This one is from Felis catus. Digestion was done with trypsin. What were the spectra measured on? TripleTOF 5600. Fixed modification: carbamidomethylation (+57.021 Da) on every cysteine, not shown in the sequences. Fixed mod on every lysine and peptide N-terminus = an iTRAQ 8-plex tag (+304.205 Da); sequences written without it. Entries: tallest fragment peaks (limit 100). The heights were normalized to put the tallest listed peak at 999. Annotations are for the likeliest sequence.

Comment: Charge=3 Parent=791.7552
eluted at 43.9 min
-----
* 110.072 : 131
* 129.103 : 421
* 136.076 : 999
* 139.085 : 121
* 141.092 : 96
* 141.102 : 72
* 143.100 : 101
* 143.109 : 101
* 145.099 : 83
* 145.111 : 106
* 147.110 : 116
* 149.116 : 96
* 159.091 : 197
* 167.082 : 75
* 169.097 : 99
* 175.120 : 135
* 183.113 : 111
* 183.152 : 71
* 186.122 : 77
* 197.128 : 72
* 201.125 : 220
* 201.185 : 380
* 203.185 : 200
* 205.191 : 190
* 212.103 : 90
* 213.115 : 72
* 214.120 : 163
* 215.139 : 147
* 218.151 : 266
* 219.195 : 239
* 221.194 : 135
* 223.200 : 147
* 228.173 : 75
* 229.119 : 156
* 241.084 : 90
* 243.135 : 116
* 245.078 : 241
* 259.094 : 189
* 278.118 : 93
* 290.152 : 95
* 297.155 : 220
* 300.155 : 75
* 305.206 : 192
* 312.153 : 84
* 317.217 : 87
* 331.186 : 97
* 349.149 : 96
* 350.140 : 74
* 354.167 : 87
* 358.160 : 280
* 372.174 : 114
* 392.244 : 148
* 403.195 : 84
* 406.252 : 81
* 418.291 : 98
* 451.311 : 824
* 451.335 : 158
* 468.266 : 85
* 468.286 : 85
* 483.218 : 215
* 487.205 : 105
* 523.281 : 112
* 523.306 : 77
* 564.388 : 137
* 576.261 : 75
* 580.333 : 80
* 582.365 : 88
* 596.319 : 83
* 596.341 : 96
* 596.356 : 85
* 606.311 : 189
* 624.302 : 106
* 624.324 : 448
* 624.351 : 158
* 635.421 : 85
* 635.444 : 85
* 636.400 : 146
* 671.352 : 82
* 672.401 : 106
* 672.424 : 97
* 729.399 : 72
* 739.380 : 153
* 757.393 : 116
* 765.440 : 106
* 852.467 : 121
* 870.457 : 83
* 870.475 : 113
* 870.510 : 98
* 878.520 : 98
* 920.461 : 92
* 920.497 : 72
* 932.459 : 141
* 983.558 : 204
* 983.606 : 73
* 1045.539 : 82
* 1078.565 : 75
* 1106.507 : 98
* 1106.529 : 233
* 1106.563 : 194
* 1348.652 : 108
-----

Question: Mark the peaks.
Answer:
- 451.311: y1+ +K
- 636.400: y3+ +NA
- 765.440: y4+ +E
- 878.520: y5+ +L
- 392.244: b1+ +S
- 523.281: b2+ +M
- 624.324: b3+ +T
- 920.497: b6+ +PAQ
- 1106.529: b8+ +AD
- 1348.652: b10+ +LE
- 606.311: b3-H2O+
- 596.341: a3+

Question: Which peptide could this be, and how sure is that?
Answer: SMTPAQADLEFLENAK (prob. 99%)

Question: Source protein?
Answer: Protein 4.1 (EPB41, A0ABI7ZZS3), residues 377 to 392.

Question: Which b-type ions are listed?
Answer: b1, b2, b3, b6, b8 and b10.

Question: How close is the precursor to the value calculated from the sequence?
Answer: By calculation the m/z is 791.7575, which means an error of -2.9 ppm.